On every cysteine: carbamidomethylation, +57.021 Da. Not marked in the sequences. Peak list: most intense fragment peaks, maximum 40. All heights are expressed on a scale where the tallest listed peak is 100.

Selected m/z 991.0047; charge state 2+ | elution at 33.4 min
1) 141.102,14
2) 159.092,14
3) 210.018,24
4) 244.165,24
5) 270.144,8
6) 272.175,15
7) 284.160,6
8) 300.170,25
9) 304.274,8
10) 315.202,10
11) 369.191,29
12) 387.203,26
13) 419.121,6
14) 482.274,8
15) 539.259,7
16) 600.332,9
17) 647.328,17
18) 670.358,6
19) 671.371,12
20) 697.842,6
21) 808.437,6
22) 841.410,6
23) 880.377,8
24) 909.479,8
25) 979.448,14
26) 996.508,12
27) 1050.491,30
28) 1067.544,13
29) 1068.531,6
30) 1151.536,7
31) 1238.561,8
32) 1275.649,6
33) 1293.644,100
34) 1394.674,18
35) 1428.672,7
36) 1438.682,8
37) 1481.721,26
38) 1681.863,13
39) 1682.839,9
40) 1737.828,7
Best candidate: LWSLSTPEASTHAGEVAPK (confidence 0.99)
Modified residues: none | Molecular formula: C88H137N23O29 | Monoisotopic mass: 1979.9953 Da | Backbone bonds with an ion: 14 of 18 | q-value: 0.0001 | Source protein: WD domain, G-beta repeat-containing protein (TGGT1_201700, A0A125YTV7) | Taxon: Toxoplasma gondii | Measured neutral mass: 1979.995 Da
Interpreted peaks: imm(W) at 159.09, y2 at 244.17, a2 at 272.18, b2 at 300.17, y3 at 315.20, b3-H2O at 369.19, b3 at 387.20, b4-H2O at 482.27, y6 at 600.33, y13++ at 647.33, b6-H2O at 670.36, y7 at 671.37, y14++ at 697.84, y8 at 808.44, y17++ at 841.41, y9 at 909.48, y10 at 996.51, y11 at 1067.54, y13-H2O at 1275.65, y13 at 1293.64, y14 at 1394.67, b14 at 1438.68, y15 at 1481.72, y17 at 1681.86, b17 at 1737.83

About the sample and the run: Source species: Toxoplasma gondii GT1. Conditions of this sample: material: tachyzoites. Proteolytic enzyme: trypsin. Instrument = Q Exactive.